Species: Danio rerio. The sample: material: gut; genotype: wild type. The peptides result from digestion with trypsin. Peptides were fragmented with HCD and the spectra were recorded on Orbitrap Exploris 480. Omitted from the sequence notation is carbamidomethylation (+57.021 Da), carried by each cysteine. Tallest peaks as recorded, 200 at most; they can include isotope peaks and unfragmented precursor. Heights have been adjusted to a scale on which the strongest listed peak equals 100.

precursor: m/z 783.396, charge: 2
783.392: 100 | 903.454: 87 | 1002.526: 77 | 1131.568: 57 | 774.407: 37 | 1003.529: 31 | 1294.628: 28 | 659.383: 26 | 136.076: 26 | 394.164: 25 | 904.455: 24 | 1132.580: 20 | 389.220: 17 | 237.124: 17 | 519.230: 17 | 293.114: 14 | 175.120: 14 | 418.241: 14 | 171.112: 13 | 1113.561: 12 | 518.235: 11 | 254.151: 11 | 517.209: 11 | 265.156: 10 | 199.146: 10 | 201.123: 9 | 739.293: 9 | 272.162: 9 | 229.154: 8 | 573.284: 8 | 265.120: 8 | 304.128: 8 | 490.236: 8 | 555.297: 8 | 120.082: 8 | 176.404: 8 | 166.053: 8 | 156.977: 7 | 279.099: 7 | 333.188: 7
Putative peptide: LGTYEVEDQITAAR - 99%
Molecular formula: C67H108N18O25 | Share of listed intensity explained: 78% | Bonds covered: 9 of 13 | Organism: Danio rerio | Stretches of unproven order: L1-G2, Q9-I10, T11-A13
Labelled peaks: 136.076 [imm Y]; 171.112 [b2]; 175.120 [y1]; 237.124 [internal TY-CO]; 254.151 [b3-H2O]; 265.120 [internal TY]; 272.162 [b3]; 293.114 [internal YE]; 394.164 [internal TYE]; 418.241 [y4]; 659.383 [y6]; 774.407 [y7]; 783.392 [prec(2+)]; 903.454 [y8]; 904.455 [y8 13C]; 1002.526 [y9]; 1003.529 [y9 13C]; 1113.561 [y10-H2O]; 1131.568 [y10]; 1132.580 [y10 13C]; 1294.628 [y11]